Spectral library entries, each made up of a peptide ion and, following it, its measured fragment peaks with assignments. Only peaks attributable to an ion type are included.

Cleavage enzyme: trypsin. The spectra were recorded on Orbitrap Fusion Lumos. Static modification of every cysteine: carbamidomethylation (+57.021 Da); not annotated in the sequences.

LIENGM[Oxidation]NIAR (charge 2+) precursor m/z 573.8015
175.119 <15> = y1
199.181 <100> = a2
215.139 <6> = internal IE-CO
227.176 <28> = b2
243.135 <5> = internal IE
246.157 <15> = y2
473.283 <8> = y4
565.289 <4> = prec-NH3(2+)
613.343 <13> = y6-CH4SO
620.319 <5> = y5
677.340 <17> = y6
727.386 <26> = y7-CH4SO
791.385 <29> = y7
856.427 <83> = y8-CH4SO
902.416 <7> = y8-H2O
903.404 <11> = y8-NH3
920.425 <77> = y8
969.513 <4> = y9-CH4SO
1033.511 <6> = y9
How sure: 0.99

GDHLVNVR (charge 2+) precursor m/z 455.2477
110.071 <74> = H immonium
158.092 <8> = y1-NH3
175.119 <40> = y1
223.156 <17> = internal HL-CO
251.150 <11> = internal HL
253.093 <8> = internal DH
292.104 <37> = b3-H2O
310.115 <52> = b3
369.225 <37> = y6(2+)
371.204 <7> = y3-NH3
388.231 <18> = y3
395.203 <7> = a4
423.200 <11> = b4
446.243 <11> = prec-H2O(2+)
487.299 <94> = y4
600.384 <100> = y5
737.442 <9> = y6
How sure: 0.99